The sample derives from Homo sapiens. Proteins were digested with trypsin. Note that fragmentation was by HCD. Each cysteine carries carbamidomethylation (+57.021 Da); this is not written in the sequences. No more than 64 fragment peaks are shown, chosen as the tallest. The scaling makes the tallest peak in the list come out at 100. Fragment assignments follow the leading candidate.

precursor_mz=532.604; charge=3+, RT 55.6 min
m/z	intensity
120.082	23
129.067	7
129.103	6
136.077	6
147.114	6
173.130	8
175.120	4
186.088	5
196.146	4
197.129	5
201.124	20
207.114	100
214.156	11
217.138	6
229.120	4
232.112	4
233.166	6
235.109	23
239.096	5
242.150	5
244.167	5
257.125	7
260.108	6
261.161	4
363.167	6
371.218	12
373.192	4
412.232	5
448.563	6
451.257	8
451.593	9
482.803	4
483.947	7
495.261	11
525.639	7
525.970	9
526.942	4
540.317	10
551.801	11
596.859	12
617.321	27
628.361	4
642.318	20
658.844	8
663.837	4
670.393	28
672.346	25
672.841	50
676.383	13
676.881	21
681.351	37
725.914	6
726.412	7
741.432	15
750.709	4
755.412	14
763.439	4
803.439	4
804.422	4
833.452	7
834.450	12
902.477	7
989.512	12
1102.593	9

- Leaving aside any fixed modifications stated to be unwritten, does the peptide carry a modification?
  The answer is no.

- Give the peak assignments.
  147.114 is y1; 412.232 is y3; 642.318 is y5; 755.412 is y6; 902.477 is y7; 989.512 is y8; 495.261 is y8^2; 1102.593 is y9; 551.801 is y9^2; 617.321 is y10^2; 681.351 is y11^2; 235.109 is b2; 363.167 is b3; 129.103 is y1-H2O; 672.346 is y11-H2O^2; 672.841 is y11-NH3^2; 207.114 is a2; 173.130 is internal-LS-CO; 201.124 is internal-LS; 232.112 is internal-QM-CO; 233.166 is internal-FL-CO; 260.108 is internal-QM; 261.161 is internal-FL; 373.192 is internal-QML; 120.082 is imm(F)

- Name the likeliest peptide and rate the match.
  SFQMLSFLTEHQK
Estimated confidence: 99%

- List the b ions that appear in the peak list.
  b2 and b3.